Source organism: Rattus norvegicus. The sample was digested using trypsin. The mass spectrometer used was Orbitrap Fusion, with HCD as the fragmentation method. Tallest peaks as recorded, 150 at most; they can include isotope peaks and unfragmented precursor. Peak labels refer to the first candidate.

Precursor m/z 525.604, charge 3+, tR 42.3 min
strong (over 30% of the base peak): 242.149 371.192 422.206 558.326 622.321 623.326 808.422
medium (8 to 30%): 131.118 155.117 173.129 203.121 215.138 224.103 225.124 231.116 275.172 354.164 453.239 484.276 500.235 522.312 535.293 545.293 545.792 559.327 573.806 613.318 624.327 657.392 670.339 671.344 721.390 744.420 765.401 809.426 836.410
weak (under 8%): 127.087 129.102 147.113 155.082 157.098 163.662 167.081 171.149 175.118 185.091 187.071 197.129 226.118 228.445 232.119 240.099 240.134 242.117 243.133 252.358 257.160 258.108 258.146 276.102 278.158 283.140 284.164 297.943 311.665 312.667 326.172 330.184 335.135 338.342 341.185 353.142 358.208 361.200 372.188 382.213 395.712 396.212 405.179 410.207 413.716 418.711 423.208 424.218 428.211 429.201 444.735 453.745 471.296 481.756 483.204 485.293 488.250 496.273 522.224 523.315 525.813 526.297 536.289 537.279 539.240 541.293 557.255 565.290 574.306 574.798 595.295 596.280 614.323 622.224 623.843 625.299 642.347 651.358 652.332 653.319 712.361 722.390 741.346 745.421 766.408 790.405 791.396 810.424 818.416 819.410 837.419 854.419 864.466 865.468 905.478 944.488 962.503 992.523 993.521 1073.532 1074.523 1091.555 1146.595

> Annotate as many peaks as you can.
147.11 -> y1 | 275.17 -> y2 | 422.21 -> y3 | 535.29 -> y4 | 622.32 -> y5 | 311.67 -> y5++ | 721.39 -> y6 | 361.20 -> y6++ | 808.42 -> y7 | 905.48 -> y8 | 453.24 -> y8++ | 962.50 -> y9 | 481.76 -> y9++ | 242.15 -> b2 | 371.19 -> b3 | 484.28 -> b4 | 613.32 -> b5 | 670.34 -> b6 | 854.42 -> b8 | 129.10 -> y1-H2O | 257.16 -> y2-H2O | 258.15 -> y2-NH3 | 358.21 -> y3-CH4SO | 405.18 -> y3-NH3 | 471.30 -> y4-CH4SO | 558.33 -> y5-CH4SO | 657.39 -> y6-CH4SO | 744.42 -> y7-CH4SO | 790.41 -> y7-H2O | 791.40 -> y7-NH3 | 395.71 -> y7-H2O++ | 944.49 -> y9-H2O | 1073.53 -> y10-H2O | 225.12 -> b2-NH3 | 354.16 -> b3-NH3 | 652.33 -> b6-H2O | 653.32 -> b6-NH3 | 836.41 -> b8-H2O | 642.35 -> a6 | 127.09 -> internal GP-CO | 155.08 -> internal GP | 157.10 -> internal PS-CO | 167.08 -> internal PS-H2O | 185.09 -> internal PS | 187.07 -> internal EG | 215.14 -> internal EI-CO | 240.10 -> internal QE-H2O | 243.13 -> internal EI | 258.11 -> internal QE | 276.10 -> internal M[Oxidation]Q | 429.20 -> internal EIEG | 500.24 -> internal QEIE | 396.21 -> y7-H2O++ M+1 | 423.21 -> y3 M+1 | 453.75 -> y8++ M+1 | 559.33 -> y5-CH4SO M+1 | 614.32 -> b5 M+1 | 623.33 -> y5 M+1 | 624.33 -> y5 M+2 | 671.34 -> b6 M+1 | 722.39 -> y6 M+1 | 745.42 -> y7-CH4SO M+1 | 809.43 -> y7 M+1 | 810.42 -> y7 M+2 | 837.42 -> b8-H2O M+1

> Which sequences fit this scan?
LQEIEGPSVSIM[Oxidation]QK
Certainty: 90%

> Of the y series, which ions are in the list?
y1, y2, y3, y4, y5, y6, y7, y8 and y9.

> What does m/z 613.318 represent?
What appears at m/z 613.318 is b5, namely the first 5 residues (LQEIE), charge 1+.

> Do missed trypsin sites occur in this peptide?
Zero missed sites.